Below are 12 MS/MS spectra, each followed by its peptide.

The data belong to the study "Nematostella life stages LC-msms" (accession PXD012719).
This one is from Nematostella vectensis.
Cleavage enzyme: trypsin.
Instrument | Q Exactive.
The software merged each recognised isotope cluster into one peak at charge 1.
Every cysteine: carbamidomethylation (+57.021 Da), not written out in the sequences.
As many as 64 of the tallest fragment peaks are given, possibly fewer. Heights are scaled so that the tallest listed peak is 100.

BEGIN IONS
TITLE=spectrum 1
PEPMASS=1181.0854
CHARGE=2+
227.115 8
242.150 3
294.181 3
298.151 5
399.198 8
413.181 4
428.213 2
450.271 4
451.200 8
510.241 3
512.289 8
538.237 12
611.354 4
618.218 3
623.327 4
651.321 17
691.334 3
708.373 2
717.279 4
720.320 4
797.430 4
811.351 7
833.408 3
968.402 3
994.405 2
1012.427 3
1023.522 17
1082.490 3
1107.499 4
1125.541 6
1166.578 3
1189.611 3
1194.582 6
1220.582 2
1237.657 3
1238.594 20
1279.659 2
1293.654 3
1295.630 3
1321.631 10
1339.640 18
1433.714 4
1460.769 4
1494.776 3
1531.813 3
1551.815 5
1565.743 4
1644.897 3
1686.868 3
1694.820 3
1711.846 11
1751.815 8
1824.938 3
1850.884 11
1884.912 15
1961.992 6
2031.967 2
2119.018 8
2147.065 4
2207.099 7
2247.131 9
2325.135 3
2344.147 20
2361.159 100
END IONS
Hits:
1. IQSFPIDEHVIIECNDGVFK as its M+1 isotope - good
Matched peaks:
242.150  b2
294.181  y2
450.271  y4
968.402  y8
1166.578  b10
1194.582  y10
1279.659  b11
1293.654  y11
1884.912  y16
2031.967  y17
2119.018  y18

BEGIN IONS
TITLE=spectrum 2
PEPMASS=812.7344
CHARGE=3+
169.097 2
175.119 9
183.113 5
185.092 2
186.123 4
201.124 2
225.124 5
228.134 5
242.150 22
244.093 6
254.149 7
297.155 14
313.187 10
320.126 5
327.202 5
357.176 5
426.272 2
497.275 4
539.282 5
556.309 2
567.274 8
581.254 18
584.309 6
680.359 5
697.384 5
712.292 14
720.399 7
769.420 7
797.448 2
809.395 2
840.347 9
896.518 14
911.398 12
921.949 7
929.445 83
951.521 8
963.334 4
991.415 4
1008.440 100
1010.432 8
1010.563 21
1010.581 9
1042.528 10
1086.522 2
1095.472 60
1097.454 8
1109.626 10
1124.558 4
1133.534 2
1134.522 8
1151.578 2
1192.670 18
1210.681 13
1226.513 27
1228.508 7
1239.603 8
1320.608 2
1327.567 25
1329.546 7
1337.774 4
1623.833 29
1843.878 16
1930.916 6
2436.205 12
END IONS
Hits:
1. IQALKDAGVNVTMSPAQMGSMMR - firm
Matched peaks:
169.097  PA internal
175.119  y1
183.113  VT-H2O internal
185.092  SP internal
201.124  VT internal
225.124  b2-NH3
228.134  AGV internal
242.150  b2
244.093  DAG internal
297.155  PAQ internal
313.187  b3
320.126  TMS internal
426.272  b4
497.275  b10-NH3(2+)
581.254  y5
712.292  y6
797.448  b8
840.347  y7
896.518  b9
911.398  y8
991.415  y9-NH3
1008.440  y9
1010.563  b10
1095.472  y10
1109.626  b11
1192.670  b12-H2O
1210.681  b12
1226.513  y11
1327.567  y12

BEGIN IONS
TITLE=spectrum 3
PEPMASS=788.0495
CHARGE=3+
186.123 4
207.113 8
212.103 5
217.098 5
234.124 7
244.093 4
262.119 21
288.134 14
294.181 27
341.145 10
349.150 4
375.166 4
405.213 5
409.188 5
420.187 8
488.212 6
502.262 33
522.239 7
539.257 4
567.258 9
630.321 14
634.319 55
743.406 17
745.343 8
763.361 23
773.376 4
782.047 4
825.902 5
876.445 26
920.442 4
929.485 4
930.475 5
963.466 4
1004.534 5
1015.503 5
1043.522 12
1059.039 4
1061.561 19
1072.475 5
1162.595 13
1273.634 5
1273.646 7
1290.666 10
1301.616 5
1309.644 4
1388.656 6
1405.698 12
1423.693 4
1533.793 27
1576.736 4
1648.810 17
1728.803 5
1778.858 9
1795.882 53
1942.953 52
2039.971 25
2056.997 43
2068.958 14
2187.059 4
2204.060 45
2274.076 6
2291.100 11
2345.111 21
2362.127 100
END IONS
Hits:
1. ASFNFFDKDQTGKLEPNEFK - firm
Matched peaks:
186.123  GK internal
212.103  PN internal
234.124  FN-CO internal
244.093  DQ internal
262.119  FN internal
288.134  b3-H2O
294.181  y2
341.145  EPN internal
349.150  SFN internal
405.213  y3-H2O
409.188  FNF internal
420.187  b4
488.212  PNEF internal
539.257  a5
567.258  b5
634.319  y5
763.361  y6
782.047  precursor-H2O(3+)
876.445  y7
963.466  y16-NH3(2+)
1004.534  y8
1061.561  y9
1072.475  b9
1273.646  y11-NH3
1290.666  y11
1388.656  y12-NH3
1405.698  y12
1533.793  y13
1648.810  y14
1778.858  y15-NH3
1795.882  y15
1942.953  y16
2039.971  y17-NH3
2056.997  y17
2068.958  b18
2204.060  y18
2274.076  y19-NH3
2291.100  y19
2362.127  precursor

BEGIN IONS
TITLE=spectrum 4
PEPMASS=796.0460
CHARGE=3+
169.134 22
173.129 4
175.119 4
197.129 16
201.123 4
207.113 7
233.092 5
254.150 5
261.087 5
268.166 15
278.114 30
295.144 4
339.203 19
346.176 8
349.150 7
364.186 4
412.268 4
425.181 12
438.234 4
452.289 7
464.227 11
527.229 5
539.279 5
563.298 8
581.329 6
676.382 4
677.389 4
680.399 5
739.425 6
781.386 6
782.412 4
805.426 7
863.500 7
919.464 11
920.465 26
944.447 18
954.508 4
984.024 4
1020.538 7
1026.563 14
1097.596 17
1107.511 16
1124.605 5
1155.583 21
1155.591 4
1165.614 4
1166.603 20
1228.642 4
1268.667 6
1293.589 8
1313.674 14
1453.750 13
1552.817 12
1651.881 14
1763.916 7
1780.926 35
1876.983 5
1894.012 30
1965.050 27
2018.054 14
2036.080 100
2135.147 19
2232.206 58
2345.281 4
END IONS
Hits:
1. AYNLGTALSAMWYYNQTYQK - good
Matched peaks:
207.113  a2
349.150  b3
438.234  y3
539.279  y4
781.386  y6
944.447  y7
1107.511  y8
1293.589  y9

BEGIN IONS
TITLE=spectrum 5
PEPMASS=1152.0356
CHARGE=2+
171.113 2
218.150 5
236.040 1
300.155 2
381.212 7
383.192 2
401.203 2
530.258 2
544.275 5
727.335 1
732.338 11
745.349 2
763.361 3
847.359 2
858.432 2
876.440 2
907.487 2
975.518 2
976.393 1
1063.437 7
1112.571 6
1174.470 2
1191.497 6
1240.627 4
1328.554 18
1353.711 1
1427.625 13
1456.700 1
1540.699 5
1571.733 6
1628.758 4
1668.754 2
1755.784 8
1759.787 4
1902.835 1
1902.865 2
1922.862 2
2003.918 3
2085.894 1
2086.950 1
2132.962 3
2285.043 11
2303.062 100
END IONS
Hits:
1. GLETFSQIVHQSEDGMYYAK - firm
Matched peaks:
171.113  b2
218.150  y2
300.155  b3
381.212  y3
383.192  b4-H2O
401.203  b4
530.258  b5-H2O
544.275  y4
732.338  y6
745.349  b7-H2O
763.361  b7
847.359  y7
858.432  b8-H2O
876.440  b8
975.518  b9
976.393  y8
1063.437  y9
1112.571  b10
1174.470  y10-NH3
1191.497  y10
1240.627  b11
1328.554  y11
1427.625  y12
1456.700  b13
1540.699  y13
1571.733  b14
1628.758  b15
1668.754  y14
1755.784  y15
1759.787  b16
1902.865  y16
1922.862  b17
2003.918  y17
2085.894  b18
2132.962  y18
2303.062  precursor

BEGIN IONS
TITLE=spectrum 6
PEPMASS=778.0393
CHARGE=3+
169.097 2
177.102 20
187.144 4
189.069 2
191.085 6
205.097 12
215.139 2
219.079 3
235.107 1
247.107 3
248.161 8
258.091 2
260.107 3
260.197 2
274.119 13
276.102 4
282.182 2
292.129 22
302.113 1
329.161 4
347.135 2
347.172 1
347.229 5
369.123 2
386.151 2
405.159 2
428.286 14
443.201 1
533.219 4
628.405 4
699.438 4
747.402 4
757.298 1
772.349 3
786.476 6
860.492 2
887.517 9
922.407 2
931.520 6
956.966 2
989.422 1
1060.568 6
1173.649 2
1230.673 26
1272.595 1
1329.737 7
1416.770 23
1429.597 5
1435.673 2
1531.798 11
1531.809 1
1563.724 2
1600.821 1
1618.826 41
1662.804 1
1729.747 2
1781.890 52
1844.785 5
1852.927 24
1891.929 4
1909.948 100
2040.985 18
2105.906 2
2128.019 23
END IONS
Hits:
1. GFSMGAYSDSVGLEAIREDVTK - firm
Matched peaks:
177.102  a2
189.069  MG internal
191.085  SM-CO internal
205.097  b2
219.079  SM internal
235.107  FS internal
248.161  y2
258.091  SMG-H2O internal
260.107  MGA internal
274.119  b3-H2O
276.102  SMG internal
292.129  b3
347.135  SMGA internal
347.229  y3
405.159  b4-H2O
533.219  b6-H2O
747.402  y6
860.492  y7
931.520  y8
1060.568  y9
1173.649  y10
1230.673  y11
1329.737  y12
1416.770  y13
1531.798  y14
1600.821  y15-H2O
1618.826  y15
1781.890  y16
1852.927  y17
1891.929  y18-H2O
1909.948  y18
2040.985  y19
2128.019  y20

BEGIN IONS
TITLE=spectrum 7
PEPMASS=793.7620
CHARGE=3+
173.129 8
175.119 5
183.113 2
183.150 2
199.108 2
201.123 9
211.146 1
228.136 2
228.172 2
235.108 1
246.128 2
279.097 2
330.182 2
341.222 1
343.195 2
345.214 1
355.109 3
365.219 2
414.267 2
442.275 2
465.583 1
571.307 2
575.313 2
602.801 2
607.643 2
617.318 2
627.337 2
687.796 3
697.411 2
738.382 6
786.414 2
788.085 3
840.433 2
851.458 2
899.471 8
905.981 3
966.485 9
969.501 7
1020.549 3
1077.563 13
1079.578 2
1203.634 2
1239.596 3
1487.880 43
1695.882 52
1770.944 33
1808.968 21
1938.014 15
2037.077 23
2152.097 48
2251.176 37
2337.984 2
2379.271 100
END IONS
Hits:
1. KVDVEIPPRNEIYEYIVFR - good
Matched peaks:
175.119  y1
211.146  b2-NH3
228.172  b2
343.195  b3
414.267  a4
442.275  b4
571.307  b5
697.411  y5
788.085  precursor-NH3(3+)
969.501  y15(2+)
1020.549  b17-H2O(2+)
1695.882  y13
1808.968  y14
1938.014  y15
2037.077  y16
2152.097  y17
2251.176  y18
2379.271  precursor

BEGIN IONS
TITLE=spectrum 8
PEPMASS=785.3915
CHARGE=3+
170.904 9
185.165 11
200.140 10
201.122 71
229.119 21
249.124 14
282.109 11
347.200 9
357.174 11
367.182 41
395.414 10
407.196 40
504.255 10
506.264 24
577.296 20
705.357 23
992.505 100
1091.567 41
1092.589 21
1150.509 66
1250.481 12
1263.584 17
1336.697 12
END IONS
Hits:
1. DLQEEFMKEIVSSLQAVMEK - good
Matched peaks:
201.122  a2
229.119  b2
357.174  b3
407.196  y3
506.264  y4
577.296  y5
705.357  y6
992.505  y9
1091.567  y10
1150.509  b9
1263.584  b10

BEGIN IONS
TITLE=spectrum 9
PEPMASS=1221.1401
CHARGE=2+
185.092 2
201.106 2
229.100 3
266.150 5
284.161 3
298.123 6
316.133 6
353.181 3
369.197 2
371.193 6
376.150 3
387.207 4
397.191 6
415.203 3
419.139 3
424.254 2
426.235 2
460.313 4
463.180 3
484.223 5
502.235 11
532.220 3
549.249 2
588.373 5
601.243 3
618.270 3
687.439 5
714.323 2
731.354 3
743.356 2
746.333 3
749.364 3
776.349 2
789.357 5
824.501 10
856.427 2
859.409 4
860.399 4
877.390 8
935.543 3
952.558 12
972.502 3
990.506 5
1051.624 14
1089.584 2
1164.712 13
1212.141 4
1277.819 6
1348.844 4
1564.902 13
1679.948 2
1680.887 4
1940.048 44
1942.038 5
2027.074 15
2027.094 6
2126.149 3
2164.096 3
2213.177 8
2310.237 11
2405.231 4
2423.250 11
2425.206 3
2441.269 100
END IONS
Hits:
1. MPSVSPYDSEALLVQHVQSLLK - firm
Matched peaks:
185.092  PS internal
201.106  a2
229.100  b2
266.150  PSV-H2O internal
284.161  PSV internal
298.123  b3-H2O
316.133  b3
371.193  PSVS internal
376.150  PYD internal
387.207  a4
397.191  b4-H2O
415.203  b4
460.313  y4
463.180  SPYD internal
484.223  b5-H2O
502.235  b5
588.373  y5
687.439  y6
824.501  y7
877.390  b8
935.543  y8-NH3
952.558  y8
1051.624  y9
1164.712  y10
1212.141  precursor-H2O(2+)
1348.844  y12
1564.902  y14
1679.948  y15
1940.048  y17
2027.074  y18
2126.149  y19
2164.096  b20-H2O
2213.177  y20
2310.237  y21
2441.269  precursor

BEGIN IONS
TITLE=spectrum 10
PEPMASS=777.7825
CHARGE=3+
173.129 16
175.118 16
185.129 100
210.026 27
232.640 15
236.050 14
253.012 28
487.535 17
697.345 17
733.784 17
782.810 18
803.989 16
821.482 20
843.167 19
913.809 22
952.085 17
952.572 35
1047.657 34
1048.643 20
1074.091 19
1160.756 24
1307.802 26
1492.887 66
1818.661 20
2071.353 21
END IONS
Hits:
1. ALEDPSLLGQFILLTFANLKK - good
Matched peaks:
185.129  b2
821.482  y7
952.085  y17(2+)
1047.657  y9
1074.091  y19(2+)
1160.756  y10
1307.802  y11
1492.887  y13

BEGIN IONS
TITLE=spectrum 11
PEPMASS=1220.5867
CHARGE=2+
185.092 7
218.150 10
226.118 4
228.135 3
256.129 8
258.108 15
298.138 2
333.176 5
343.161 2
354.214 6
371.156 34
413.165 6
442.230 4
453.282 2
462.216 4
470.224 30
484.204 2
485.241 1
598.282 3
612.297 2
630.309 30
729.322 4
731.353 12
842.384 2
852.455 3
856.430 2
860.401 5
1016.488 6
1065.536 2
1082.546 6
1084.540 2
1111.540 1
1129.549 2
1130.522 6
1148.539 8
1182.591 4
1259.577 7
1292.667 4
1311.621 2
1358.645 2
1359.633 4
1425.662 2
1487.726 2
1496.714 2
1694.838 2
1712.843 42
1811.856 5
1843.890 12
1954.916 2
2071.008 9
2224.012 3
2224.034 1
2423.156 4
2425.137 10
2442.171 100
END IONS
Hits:
1. [Acetyl]-AAADVQMPQKVENGVETPAEDAK - firm
Matched peaks:
185.092  b2
218.150  y2
226.118  PQ internal
228.135  a3
256.129  b3
258.108  AAD internal
298.138  PAE internal
333.176  y3
343.161  a4
354.214  PQK internal
371.156  b4
413.165  PAED internal
442.230  a5
453.282  PQKV internal
462.216  y4
470.224  b5
484.204  PAEDA internal
598.282  b6
612.297  y6-H2O
630.309  y6
729.322  b7
731.353  y7
842.384  y8-H2O
856.430  y16(2+)
860.401  y8
1016.488  y10
1130.522  y11
1259.577  y12
1358.645  y13

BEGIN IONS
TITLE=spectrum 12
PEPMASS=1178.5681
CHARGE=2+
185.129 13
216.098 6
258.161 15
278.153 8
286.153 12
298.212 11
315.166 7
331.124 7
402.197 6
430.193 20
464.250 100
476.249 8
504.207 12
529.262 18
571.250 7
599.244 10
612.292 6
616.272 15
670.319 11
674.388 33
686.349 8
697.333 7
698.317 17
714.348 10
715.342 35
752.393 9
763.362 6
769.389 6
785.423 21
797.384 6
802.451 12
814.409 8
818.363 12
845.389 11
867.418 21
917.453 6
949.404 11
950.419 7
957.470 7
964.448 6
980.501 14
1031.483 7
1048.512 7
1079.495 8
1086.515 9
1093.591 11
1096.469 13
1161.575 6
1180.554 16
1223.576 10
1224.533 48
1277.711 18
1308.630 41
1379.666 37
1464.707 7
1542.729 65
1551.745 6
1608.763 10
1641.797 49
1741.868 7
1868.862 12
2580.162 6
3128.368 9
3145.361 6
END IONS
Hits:
1. WVDTNVVYAMPYDQPIPGYK - good
Matched peaks:
216.098  TN internal
258.161  a2
286.153  b2
315.166  TNV internal
331.124  DTN internal
430.193  VDTN internal
464.250  y4
476.249  NVVY internal
504.207  PYDQ internal
599.244  b5-NH3
616.272  b5
674.388  y6
697.333  b6-H2O
698.317  b6-NH3
714.348  PYDQPI internal
715.342  b6
763.362  y13-NH3(2+)
785.423  y7-NH3
797.384  b7-NH3
802.451  y7
814.409  b7
1031.483  b9-NH3
1048.512  b9
1308.630  y11
1379.666  y12
1542.729  y13
1641.797  y14